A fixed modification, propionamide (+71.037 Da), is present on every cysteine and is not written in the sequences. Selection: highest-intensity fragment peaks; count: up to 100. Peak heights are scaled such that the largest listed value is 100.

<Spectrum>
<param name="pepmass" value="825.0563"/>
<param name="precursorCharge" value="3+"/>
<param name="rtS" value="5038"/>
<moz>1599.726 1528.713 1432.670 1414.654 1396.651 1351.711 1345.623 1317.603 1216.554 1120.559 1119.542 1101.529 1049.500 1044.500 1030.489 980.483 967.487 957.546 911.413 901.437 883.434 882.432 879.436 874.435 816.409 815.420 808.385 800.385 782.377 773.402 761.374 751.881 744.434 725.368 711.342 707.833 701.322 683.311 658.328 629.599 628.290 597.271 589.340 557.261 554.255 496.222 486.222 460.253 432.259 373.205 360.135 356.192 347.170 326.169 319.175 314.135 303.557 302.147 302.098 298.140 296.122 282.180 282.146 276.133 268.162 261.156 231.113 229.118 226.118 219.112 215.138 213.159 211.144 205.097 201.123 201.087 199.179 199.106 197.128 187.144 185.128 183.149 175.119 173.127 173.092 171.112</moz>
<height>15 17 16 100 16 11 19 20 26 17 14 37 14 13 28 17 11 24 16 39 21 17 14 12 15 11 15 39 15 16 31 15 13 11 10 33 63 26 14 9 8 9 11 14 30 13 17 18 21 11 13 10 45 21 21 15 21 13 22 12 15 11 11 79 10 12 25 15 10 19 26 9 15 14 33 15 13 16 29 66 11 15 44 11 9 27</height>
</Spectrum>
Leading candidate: none found

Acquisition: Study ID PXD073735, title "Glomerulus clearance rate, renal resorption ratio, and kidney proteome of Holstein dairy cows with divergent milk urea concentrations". Material from Bos taurus was analysed. Sample conditions: strain: German Holstein; material: kidney cortex and medulla; medium: total mixed ration, 15% crude protein. Cleaved with trypsin. The data come from Q Exactive HF.